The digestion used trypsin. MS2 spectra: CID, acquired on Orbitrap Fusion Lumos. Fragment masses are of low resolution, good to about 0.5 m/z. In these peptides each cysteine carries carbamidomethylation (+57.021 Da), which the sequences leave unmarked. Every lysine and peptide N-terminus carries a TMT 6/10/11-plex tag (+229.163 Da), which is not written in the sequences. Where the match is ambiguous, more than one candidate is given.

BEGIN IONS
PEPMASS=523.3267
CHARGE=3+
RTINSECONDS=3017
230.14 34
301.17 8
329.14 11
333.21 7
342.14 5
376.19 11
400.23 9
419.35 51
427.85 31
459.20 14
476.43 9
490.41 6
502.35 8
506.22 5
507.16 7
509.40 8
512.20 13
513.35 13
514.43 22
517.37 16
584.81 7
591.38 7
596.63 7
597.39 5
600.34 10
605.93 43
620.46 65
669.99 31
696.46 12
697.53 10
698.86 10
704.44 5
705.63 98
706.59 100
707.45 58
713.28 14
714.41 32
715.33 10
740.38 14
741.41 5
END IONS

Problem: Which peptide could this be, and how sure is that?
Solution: VAISNPPQRK (confidence 98%)

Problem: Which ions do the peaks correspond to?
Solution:
* 301.17 = a1
* 329.14 = b1
* 376.19 = y1
* 400.23 = b2
* 427.85 = y5++
* 517.37 = prec-H2O+++
* 584.81 = y8++
* 600.34 = b4
* 620.46 = y9++
* 714.41 = b5
* 715.33 = b5 M+1
* 740.38 = y4-NH3
* 741.41 = y4-NH3 M+1

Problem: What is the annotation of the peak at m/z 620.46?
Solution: The peak at m/z 620.46 comes from y9++, that is, the last 9 residues (AISNPPQRK), charge 2+.

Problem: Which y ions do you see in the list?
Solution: y1, y5, y8 and y9.